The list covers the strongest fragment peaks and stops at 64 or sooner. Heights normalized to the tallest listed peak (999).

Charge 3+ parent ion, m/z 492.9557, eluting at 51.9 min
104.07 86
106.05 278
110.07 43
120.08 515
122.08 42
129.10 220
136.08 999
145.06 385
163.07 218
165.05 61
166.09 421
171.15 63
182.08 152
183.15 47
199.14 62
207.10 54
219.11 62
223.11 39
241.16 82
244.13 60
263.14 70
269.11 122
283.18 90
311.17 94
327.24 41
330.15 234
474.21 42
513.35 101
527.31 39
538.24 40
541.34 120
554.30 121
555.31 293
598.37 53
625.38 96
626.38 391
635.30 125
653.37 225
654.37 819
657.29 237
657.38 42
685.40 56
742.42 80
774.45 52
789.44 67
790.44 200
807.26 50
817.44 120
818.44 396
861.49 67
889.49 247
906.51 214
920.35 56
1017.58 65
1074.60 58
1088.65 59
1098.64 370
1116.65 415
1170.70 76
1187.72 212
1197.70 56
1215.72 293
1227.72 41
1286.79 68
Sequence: ATRLVGSGFKVVVGS
Assignment confidence: 99%
PTMs: none
Formula: C66H113N19O19
Monoisotopic mass: 1475.8460 Da
Precursor mass error: -0.5 ppm
Matched intensity: 35%
Cleavages seen: 10 of 14
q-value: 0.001
Identified fragments:
104.07 86 unknown
106.05 278 y1
110.07 43 unknown
120.08 515 immonium F
122.08 42 unknown
129.10 220 unknown
136.08 999 unknown
145.06 385 y2-H2O
163.07 218 y2
165.05 61 unknown
166.09 421 unknown
171.15 63 unknown
182.08 152 unknown
183.15 47 unknown
199.14 62 unknown
207.10 54 unknown
219.11 62 unknown
223.11 39 unknown
241.16 82 unknown
244.13 60 y3-H2O
263.14 70 unknown
269.11 122 unknown
283.18 90 unknown
311.17 94 unknown
327.24 41 internal KVV
330.15 234 unknown
474.21 42 unknown
513.35 101 a5
527.31 39 unknown
538.24 40 unknown
541.34 120 b5
554.30 121 unknown
555.31 293 unknown
598.37 53 b6
625.38 96 unknown
626.38 391 unknown
635.30 125 unknown
653.37 225 unknown
654.37 819 unknown
657.29 237 unknown
657.38 42 unknown
685.40 56 b7
742.42 80 b8
774.45 52 y8-H2O
789.44 67 unknown
790.44 200 unknown
807.26 50 unknown
817.44 120 unknown
818.44 396 unknown
861.49 67 a9
889.49 247 b9
906.51 214 unknown
920.35 56 unknown
1017.58 65 b10
1074.60 58 unknown
1088.65 59 a11
1098.64 370 b11-H2O
1116.65 415 b11
1170.70 76 unknown
1187.72 212 a12
1197.70 56 b12-H2O
1215.72 293 b12
1227.72 41 unknown
1286.79 68 unknown

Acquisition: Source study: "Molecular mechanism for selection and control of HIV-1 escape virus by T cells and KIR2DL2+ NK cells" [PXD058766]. The study's record names Homo sapiens and Human immunodeficiency virus 1. The sample: strain: CD4.221-C*12:02; material: B lymphoblastoid cells; treatment: HIV-1 NL4-3 infection; genotype: virus wild type; time: 3 days post infection; extract: HLA class I peptides (W6/32 immunoprecipitation); fraction: odd fraction pool. Proteolytic digestion was not part of the sample preparation. Run on Q Exactive HF.